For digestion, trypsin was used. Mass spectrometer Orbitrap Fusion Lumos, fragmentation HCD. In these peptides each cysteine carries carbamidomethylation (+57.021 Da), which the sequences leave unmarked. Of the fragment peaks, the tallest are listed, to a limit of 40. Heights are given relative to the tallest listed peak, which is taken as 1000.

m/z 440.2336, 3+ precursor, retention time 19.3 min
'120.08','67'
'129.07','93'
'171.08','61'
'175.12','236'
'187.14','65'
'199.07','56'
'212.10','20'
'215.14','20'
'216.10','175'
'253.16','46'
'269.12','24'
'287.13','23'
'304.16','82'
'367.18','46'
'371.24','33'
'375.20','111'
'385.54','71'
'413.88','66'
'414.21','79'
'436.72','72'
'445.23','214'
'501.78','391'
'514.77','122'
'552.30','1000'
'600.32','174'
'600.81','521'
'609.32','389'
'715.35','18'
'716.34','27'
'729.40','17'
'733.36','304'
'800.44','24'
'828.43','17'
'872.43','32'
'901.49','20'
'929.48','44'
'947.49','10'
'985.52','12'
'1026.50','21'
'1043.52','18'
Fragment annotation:
y1 +R: 175.12
y2 +E: 304.16
y11++: 609.32
b3 +TRL: 371.24
b8: 901.49
y2-NH3: 287.13
y10-H2O: 1043.52
y11-NH3++: 600.81
Plausible peptides:
1. TRLWGSLSGGER (90%)
Modifications: none
Formula: C56H91N19O18
Calculated mass: 1317.6789 Da
Error: +0.0 ppm
Cleavages seen: 5 of 11
Neutral mass: 1317.679 Da
Residues whose order the peaks leave open: R2-L3, W4-S8